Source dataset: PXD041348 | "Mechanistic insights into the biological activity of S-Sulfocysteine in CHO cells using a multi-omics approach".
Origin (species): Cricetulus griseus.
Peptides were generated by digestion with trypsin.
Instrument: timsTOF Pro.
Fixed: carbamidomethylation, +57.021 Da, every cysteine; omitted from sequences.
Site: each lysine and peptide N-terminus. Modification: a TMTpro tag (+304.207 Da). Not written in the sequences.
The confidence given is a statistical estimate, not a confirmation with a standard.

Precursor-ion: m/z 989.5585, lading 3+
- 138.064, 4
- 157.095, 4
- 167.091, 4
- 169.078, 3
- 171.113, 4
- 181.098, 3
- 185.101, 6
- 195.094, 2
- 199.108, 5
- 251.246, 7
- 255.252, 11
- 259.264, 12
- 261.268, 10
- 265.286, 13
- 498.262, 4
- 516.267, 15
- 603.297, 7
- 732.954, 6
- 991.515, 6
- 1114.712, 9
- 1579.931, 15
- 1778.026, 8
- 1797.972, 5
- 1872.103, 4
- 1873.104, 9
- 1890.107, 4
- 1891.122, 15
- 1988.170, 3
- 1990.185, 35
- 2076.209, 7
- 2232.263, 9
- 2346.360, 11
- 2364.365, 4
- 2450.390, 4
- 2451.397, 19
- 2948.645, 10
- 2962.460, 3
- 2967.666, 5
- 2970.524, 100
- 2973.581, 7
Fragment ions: 1990.185 b13 | 2451.397 b18 | 1891.122 b12 | 516.267 y5 | 1579.931 b9 | 2346.360 b17-18 | 1114.712 b4 | 1873.104 b12-18 | 1778.026 b11 | 603.297 y6 | 732.954 b8^2 | 2364.365 b17
Best candidate: KYTLPPGVDPTLVSSSLSPEGTL [0.90]
PTMs: only the fixed ones | Molecular formula: C122[13C]14H222N26[15N]4O42 | Monoisotopic mass: 2965.6509 Da | Share of listed intensity explained: 37% | Cleavages seen: 8 of 22 | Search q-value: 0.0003 | Cleavage: one end was not made by the enzyme